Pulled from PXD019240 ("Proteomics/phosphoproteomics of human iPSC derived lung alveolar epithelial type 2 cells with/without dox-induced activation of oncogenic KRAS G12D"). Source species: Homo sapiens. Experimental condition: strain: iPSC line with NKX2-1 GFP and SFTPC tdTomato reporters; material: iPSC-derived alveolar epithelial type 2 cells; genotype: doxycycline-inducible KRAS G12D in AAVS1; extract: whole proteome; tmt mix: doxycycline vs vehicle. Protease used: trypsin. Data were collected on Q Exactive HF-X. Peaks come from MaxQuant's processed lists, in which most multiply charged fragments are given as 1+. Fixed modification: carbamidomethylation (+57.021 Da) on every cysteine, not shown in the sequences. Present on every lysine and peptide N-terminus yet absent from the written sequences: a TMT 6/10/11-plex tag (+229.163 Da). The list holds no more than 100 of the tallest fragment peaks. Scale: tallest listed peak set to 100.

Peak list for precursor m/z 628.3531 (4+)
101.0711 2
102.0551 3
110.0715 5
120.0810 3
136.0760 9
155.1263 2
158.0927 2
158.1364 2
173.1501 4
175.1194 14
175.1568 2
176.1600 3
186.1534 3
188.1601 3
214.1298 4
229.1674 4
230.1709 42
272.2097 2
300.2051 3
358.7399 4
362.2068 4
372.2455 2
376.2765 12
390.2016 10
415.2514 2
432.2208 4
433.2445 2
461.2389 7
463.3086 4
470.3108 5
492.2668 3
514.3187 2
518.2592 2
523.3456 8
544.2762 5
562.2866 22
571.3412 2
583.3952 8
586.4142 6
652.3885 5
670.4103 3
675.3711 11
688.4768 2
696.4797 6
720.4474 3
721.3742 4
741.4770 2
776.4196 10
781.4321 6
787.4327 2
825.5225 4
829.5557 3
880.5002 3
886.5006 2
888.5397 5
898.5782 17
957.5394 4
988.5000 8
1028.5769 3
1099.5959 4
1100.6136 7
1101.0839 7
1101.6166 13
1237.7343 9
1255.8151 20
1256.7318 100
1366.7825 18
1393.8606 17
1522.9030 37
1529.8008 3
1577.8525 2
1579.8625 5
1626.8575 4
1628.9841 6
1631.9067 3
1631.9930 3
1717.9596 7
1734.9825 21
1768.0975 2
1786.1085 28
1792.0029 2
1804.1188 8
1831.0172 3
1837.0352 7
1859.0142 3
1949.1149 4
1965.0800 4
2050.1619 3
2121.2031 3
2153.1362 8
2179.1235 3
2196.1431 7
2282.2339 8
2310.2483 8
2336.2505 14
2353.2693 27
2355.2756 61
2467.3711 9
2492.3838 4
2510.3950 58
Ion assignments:
  376.28 y1+ +K
  523.35 y2+ +F
  652.39 y3+ +E
  781.43 y4+ +E
  880.50 y5+ +V
  1393.86 y7+ +KR
  1522.90 y8+ +E
  1734.98 y10+ +PD
  1949.11 y12+ +IT
  2050.16 y13+ +T
  2121.20 y14+ +A
  390.20 b1+ +C
  461.24 b2+ +A
  562.29 b3+ +T
  675.37 b4+ +I
  776.42 b5+ +T
  988.50 b7+ +PD
  1859.01 b12+
  1717.96 y10-NH3+
  544.28 b3-H2O+
  362.21 a1+
  433.24 a2+
  1831.02 a12+
  2510.40 precursor+
  102.06 Imm-E
  120.08 Imm-F
  230.17 whole tag
Peptide candidates: {"CATITPDEKRVEEFK": "high, 99%"}
Formula: C102[13C]12H187N24[15N]3O33S | Monoisotopic mass: 2509.3819 Da | Error: +0.6 ppm | Organism: Homo sapiens | Order not shown by the fragments: P6-D7, K9-R10